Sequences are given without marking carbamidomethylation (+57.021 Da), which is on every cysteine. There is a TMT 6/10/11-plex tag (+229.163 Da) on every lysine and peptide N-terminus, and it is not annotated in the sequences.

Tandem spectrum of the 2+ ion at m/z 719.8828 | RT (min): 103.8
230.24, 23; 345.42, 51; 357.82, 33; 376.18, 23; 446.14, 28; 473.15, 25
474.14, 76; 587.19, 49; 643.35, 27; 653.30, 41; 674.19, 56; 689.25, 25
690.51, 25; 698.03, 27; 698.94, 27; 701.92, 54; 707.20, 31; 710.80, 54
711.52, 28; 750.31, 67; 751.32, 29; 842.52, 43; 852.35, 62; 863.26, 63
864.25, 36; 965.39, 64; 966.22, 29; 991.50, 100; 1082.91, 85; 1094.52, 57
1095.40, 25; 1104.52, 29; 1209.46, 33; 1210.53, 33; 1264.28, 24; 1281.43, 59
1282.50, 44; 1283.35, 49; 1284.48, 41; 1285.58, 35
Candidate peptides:
#1 DELYIQLCR, very strong
Mods: only the fixed ones | Precursor mass error: +1.5 ppm | Matched intensity: 49% | Cleavages seen: 7 of 8 | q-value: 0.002 | Order not fixed by the main ion series: C8-R9
Ion assignments:
230.24, 23 unassigned; 345.42, 51 y5++; 357.82, 33 unassigned; 376.18, 23 unassigned; 446.14, 28 a2+; 473.15, 25 unassigned
474.14, 76 b2+; 587.19, 49 b3+; 643.35, 27 unassigned; 653.30, 41 unassigned; 674.19, 56 unassigned; 689.25, 25 y5+
690.51, 25 unassigned; 698.03, 27 unassigned; 698.94, 27 unassigned; 701.92, 54 unassigned; 707.20, 31 unassigned; 710.80, 54 precursor-H2O++
711.52, 28 unassigned; 750.31, 67 b4+; 751.32, 29 b4+ 13C; 842.52, 43 unassigned; 852.35, 62 y6+; 863.26, 63 b5+
864.25, 36 b5+ 13C; 965.39, 64 y7+; 966.22, 29 y7+ 13C; 991.50, 100 b6+; 1082.91, 85 unassigned; 1094.52, 57 y8+
1095.40, 25 y8+ 13C; 1104.52, 29 b7+; 1209.46, 33 unassigned; 1210.53, 33 unassigned; 1264.28, 24 unassigned; 1281.43, 59 unassigned
1282.50, 44 unassigned; 1283.35, 49 unassigned; 1284.48, 41 unassigned; 1285.58, 35 unassigned

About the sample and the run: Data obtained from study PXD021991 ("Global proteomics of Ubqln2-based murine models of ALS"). Species listed for the study: Homo sapiens and Mus musculus. Urea lysis, reduction/alkylation, methanol-chloroform precipitation, LysC/trypsin digestion, TMT10-plex labelling, basic-pH reversed-phase fractionation (12 fractions), nanoLC C18 with SPS-MS3 on an Orbitrap Fusion. Sample conditions: material: hippocampus; tmt channels: Ubqln2 knockout and wild type littermates mixed; method: TMT10-plex SPS-MS3, Orbitrap Fusion; fraction: 3. Protease used: trypsin. The technique used to fragment the peptides was CID. The fragment scans are low resolution (about ±0.5 m/z).